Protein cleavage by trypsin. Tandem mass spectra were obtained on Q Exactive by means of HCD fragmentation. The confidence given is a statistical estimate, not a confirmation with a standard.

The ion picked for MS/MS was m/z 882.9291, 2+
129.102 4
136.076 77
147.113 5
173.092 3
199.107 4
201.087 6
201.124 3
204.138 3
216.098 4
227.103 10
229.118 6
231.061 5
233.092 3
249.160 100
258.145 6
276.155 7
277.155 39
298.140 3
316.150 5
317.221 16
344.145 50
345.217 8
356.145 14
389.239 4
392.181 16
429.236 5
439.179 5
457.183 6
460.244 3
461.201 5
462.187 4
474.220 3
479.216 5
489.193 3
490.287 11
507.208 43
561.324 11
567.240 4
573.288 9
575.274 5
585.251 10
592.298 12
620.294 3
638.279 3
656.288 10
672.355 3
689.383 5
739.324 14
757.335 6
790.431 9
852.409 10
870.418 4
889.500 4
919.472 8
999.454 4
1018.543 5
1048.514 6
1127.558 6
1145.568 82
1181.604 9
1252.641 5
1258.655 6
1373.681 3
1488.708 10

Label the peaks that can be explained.
129.102 → y1-18
136.076 → Imm-Y
147.113 → y1
173.092 → internal AT
199.107 → internal PE-28
201.124 → internal ID-28
227.103 → internal PE
229.118 → internal ID
231.061 → internal DD
249.160 → a2
258.145 → y2-18
276.155 → y2
277.155 → b2
344.145 → internal IDD
356.145 → internal PEE
389.239 → y3
392.181 → b3
460.244 → y8(2+)
479.216 → a4
489.193 → b4-18
490.287 → y4
507.208 → b4
561.324 → y5
573.288 → y10(2+)
585.251 → internal PEETQ
592.298 → a5
620.294 → b5
656.288 → internal PEETQA
672.355 → y6-17
689.383 → y6
790.431 → y7
919.472 → y8
1048.514 → y9
1127.558 → y10-18
1145.568 → y10
1258.655 → y11
1373.681 → y12
1488.708 → y13

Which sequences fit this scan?
YIDDLPEETQATIEK
Estimated confidence: firm

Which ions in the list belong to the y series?
y1, y2, y3, y4, y5, y6, y7, y8, y9, y10, y11, y12 and y13.

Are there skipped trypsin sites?
Missed sites: 0.